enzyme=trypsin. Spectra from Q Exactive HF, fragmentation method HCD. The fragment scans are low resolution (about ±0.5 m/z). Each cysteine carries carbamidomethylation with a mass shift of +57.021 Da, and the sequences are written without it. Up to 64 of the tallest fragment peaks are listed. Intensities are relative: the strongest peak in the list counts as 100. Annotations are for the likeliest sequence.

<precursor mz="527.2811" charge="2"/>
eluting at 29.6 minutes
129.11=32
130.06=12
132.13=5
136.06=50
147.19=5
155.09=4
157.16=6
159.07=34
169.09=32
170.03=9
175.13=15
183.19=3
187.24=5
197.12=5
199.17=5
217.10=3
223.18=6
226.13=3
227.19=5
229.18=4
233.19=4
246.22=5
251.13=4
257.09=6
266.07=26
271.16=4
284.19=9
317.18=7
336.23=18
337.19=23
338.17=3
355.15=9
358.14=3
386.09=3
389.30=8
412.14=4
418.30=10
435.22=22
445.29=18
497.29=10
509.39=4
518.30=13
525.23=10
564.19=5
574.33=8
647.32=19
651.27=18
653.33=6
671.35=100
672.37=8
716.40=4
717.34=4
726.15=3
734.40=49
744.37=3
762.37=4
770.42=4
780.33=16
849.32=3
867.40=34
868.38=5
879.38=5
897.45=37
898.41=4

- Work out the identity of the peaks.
  147.19 y1; 317.18 y3; 445.29 y5; 223.18 y5^2; 574.33 y6; 671.35 y7; 336.23 y7^2; 770.42 y8; 867.40 y9; 187.24 b2; 284.19 b3; 129.11 y1-H2O; 653.33 y7-H2O; 169.09 b2-H2O; 266.07 b3-H2O; 159.07 a2; 355.15 a4; 518.30 parent-H2O^2; 672.37 y7 iso1; 868.38 y9 iso1

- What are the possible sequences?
  EGPVPEGAGLK
Probability: 99%